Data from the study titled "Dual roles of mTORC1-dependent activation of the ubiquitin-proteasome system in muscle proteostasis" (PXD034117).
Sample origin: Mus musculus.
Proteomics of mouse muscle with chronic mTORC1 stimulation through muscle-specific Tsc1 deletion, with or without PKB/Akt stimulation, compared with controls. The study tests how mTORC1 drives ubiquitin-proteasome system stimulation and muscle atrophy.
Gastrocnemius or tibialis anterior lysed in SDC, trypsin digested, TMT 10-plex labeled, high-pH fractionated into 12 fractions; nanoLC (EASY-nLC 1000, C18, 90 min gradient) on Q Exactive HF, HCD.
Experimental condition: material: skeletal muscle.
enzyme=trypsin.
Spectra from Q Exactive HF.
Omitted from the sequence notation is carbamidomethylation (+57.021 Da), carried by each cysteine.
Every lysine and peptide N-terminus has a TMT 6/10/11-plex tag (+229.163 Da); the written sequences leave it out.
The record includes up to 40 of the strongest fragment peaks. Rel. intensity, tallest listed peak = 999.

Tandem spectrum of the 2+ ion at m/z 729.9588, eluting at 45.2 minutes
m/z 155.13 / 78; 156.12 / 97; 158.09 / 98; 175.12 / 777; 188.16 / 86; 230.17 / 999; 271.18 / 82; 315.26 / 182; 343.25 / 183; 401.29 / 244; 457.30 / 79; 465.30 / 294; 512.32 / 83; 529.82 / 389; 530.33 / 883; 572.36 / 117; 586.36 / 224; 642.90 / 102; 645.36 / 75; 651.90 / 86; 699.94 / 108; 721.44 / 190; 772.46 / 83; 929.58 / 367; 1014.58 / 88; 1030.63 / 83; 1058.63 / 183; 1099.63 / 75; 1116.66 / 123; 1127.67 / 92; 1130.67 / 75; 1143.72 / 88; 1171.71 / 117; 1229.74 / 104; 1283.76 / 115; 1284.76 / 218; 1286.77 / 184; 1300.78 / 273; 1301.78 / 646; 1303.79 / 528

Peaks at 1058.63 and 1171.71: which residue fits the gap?
The residue matching the gap of 113.08 is leucine or isoleucine (L/I), residue mass 113.08.

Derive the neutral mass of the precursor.
The expression (m/z − 1.00728) × 2 evaluates to 1457.903 Da.

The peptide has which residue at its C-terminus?
Arginine (R).

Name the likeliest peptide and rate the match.
INKDELIR
Posterior probability: 99%

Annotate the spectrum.
y(1)-17 at 158.09 | y(1) at 175.12 | intact tag at 230.17 | y(2)-17 at 271.18 | a(1) at 315.26 | b(1) at 343.25 | y(3) at 401.29 | b(2) at 457.30 | b(4)^2 at 465.30 | y(4)-18 at 512.32 | b(5)^2 at 529.82 | y(4) at 530.33 | b(6)^2 at 586.36 | b(7)^2 at 642.90 | y(5) at 645.36 | prec-17^2 at 721.44 | b(4) at 929.58 | a(5) at 1030.63 | b(5) at 1058.63 | y(7)-17 at 1099.63 | y(7) at 1116.66 | a(6) at 1143.72 | b(6) at 1171.71